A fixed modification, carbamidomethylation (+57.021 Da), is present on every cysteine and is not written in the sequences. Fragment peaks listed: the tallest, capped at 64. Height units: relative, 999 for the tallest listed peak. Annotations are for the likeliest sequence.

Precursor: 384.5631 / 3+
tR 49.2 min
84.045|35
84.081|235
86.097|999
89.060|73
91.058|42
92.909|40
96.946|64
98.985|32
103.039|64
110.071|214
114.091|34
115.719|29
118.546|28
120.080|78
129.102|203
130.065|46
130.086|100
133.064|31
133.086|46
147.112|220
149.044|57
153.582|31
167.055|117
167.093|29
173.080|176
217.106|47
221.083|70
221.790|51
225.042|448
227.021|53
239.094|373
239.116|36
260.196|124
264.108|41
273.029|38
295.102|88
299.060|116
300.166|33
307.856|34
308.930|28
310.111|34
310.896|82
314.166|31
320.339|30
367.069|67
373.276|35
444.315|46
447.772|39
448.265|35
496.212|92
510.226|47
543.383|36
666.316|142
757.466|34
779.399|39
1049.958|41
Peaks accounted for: K-NH3 immonium 84.081 | L/I immonium 86.097 | H immonium 110.071 | y1-H2O 129.102 | y1-NH3 130.086 | y1 147.112 | y2 260.196 | internal GHD 310.111 | y3 373.276 | y4 444.315 | y8++ 447.772 | b5 510.226 | y5 543.383 | b8 779.399
What it could be:
- LSGHDVVAILK (99%)
Modified residues: none; Chemical formula: C52H90N14O15; Precursor mass error: -3.1 ppm; Matched intensity: 44%; Bonds covered: 7 of 10; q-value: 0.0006; Protein match: YcfA family protein (NITMOv2_4788, A0A0K2GJP0); Organism: Nitrospira moscoviensis; Observed mass: 1150.667 Da; Residues whose order the peaks leave open: L1-G3, H4-D5

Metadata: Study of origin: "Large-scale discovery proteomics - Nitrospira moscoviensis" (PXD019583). Sampled organism(s): Nitrospira moscoviensis. Recorded for this sample: run type: fraction series; strain: M-1; genome: NZ_CP011801.1; material: cells; medium: NOB mineral salts medium with nitrite; setting: membrane bioreactor, steady state; extract: soluble protein fraction, high pH reversed-phase fractionated; fraction: high pH fraction 5. The protease used was trypsin. Data acquired on Q Exactive.